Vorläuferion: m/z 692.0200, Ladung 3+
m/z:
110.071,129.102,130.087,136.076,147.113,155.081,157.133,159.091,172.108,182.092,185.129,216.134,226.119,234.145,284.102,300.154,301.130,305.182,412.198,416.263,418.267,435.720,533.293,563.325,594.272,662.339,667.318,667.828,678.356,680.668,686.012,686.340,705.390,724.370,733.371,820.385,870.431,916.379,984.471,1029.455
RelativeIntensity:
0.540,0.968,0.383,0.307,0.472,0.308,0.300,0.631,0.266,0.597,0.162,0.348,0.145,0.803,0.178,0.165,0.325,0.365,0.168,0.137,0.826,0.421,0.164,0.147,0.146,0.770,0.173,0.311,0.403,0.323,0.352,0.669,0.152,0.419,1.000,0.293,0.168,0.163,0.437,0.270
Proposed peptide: QAWNKLSYVNHAEDLASK (confidence 0.90)
PTMs: none; Elemental formula: C92H140N26O29; Calculated mass: 2073.0280 Da; Error: +4.9 ppm; Species: Homo sapiens; Stretches of unproven order: Q1-L6, S7-V9
Fragment ions: 147.113 is y1+; 234.145 is y2+; 305.182 is y3+; 418.267 is y4+; 533.293 is y5+; 662.339 is y6+; 733.371 is y7+; 870.431 is y8+; 435.720 is y8++; 984.471 is y9+; 667.318 is y12++; 129.102 is y1-H2O+; 130.087 is y1-NH3+; 216.134 is y2-H2O+; 182.092 is b2-H2O+; 820.385 is b14-NH3++; 172.108 is a2+; 686.012 is precursor-H2O+++; 686.340 is precursor-NH3+++; 157.133 is int(LA-CO); 185.129 is int(LA); 300.154 is int(DLA); 301.130 is int(WN); 110.071 is imm H; 136.076 is imm Y; 159.091 is imm W

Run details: Source species: Homo sapiens. Enzyme used for proteolysis: trypsin. The technique used to fragment the peptides was HCD.